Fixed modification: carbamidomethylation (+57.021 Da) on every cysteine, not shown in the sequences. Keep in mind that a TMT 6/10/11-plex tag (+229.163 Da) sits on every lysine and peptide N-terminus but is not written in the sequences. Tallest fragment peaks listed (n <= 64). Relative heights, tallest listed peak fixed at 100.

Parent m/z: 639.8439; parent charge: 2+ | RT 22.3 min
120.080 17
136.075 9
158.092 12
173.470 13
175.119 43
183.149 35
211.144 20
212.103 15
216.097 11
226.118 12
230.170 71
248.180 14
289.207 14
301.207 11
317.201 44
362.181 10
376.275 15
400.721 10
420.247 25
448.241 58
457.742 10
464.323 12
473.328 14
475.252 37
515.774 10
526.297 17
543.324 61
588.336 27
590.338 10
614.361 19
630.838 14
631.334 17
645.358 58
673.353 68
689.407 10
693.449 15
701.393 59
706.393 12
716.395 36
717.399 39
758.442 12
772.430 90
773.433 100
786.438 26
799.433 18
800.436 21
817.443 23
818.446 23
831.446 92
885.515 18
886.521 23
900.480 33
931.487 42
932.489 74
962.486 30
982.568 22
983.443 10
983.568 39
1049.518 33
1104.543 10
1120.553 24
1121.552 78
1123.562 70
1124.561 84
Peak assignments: 120.080 (Imm-F), 158.092 (y1-NH3), 175.119 (y1), 230.170 (whole tag), 289.207 (a1), 317.201 (b1), 362.181 (y3-NH3), 420.247 (a2), 448.241 (b2), 630.838 (p-H2O^2), 631.334 (p-NH3^2), 645.358 (a4), 673.353 (b4), 758.442 (a5), 786.438 (b5), 831.446 (y7), 900.480 (b6), 962.486 (y8)
Peptide candidates:
1. SMPQINFGR [0.99]
Elemental formula: C53[13C]4H92N15[15N]O15S | Precursor mass error: -1.6 ppm | Explained intensity: 32% | Source protein: Nucleoporin NIC96 (NIC96, G0S024) | Location: 769-777 | Organism: Chaetomium thermophilum | Precursor neutral mass: 1277.673 Da

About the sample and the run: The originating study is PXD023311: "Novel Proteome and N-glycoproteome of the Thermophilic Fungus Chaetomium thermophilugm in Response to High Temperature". Sample origin: Thermochaetoides thermophila. The sample: strain: CGMCC 3.17990; material: mycelium; medium: CCM medium; time: 3 days growth; temperature: 30, 50 and 55 °C mixed in one TMT set; fraction: 10. Peptides were generated by digestion with trypsin. The peptide ions were fragmented by HCD; the mass spectrometer was Q Exactive Plus.